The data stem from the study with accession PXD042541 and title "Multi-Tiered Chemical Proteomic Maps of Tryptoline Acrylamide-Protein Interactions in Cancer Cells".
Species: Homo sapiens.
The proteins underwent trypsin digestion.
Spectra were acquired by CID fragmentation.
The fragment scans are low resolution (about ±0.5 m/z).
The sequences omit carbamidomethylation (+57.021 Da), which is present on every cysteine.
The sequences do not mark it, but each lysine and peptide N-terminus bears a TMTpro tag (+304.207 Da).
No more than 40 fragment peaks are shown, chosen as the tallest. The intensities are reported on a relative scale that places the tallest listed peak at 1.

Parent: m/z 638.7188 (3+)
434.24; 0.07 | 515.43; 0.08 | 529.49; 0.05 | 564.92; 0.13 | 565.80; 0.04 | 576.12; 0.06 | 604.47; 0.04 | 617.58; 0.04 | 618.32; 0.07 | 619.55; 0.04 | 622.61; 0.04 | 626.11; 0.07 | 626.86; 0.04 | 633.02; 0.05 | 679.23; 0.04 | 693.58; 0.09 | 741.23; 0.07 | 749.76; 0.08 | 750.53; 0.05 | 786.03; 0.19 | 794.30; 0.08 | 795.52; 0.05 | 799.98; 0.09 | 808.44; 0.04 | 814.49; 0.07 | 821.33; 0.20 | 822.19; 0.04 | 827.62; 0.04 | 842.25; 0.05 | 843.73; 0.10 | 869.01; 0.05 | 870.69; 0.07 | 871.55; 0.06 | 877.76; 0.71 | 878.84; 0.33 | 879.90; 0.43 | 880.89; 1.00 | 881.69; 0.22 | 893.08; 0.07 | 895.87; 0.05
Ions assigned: {"529.49": "y5", "564.92": "b4^2", "693.58": "b6^2", "821.33": "b9^2", "870.69": "b10^2"}
Assignment: EKYVQELAAVR
Posterior probability: 0.98
Mods: only the fixed ones
Molecular formula: C74[13C]14H146N18[15N]4O24
Monoisotopic mass: 1913.1231 Da
Error: +6.0 ppm
Share of listed intensity explained: 11%
Cleavages seen: 4 of 10
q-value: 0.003
Residues the ladder does not order: E1-V4, Q5-E6, L7-A9